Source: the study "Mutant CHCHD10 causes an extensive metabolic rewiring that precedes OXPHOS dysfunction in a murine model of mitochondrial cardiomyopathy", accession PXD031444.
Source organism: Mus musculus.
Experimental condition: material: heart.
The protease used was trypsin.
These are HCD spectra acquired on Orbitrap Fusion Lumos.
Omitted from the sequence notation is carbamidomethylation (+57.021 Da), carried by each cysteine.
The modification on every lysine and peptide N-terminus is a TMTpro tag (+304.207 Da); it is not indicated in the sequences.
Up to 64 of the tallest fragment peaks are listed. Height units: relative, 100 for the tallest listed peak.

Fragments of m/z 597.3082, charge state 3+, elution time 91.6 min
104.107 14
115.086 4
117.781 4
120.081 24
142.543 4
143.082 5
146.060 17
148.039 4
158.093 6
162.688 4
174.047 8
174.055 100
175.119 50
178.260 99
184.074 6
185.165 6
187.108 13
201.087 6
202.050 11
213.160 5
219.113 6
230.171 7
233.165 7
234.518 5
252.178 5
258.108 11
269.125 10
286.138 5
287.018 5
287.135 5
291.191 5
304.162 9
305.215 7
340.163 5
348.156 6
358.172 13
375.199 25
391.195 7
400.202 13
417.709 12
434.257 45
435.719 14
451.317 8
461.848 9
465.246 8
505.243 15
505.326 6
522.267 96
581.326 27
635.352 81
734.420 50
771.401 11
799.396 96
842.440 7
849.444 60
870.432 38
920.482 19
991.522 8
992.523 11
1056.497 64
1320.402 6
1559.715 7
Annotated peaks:
internal-AA-28 115.086
imm F 120.081
internal-AA 143.082
y1-17 158.093
y1 175.119
internal-VI-28 185.165
internal-AE 201.087
internal-VI 213.160
internal-FA 219.113
internal-AAD 258.108
internal-ADV 286.138
y2-17 287.135
y2 304.162
intact tag 305.215
internal-FAE 348.156
y3-17 358.172
y3 375.199
b1 434.257
y4-17 505.243
y4 522.267
b2 581.326
y5 635.352
y6 734.420
a3 771.401
b3 799.396
a4 842.440
y7 849.444
b4 870.432
y8 920.482
y9 991.522
b6 1056.497
Peptide: EFW(diox)AADVIFAER
Estimated confidence: highly likely
Runners-up: none
Mods: dioxidation on W3
Calculated mass: 1788.9007 Da
Backbone bonds with an ion: 11 of 11
Protein match: Histone-lysine N-methyltransferase Smyd1 (Smyd1, P97443)
Neutral mass: 1788.903 Da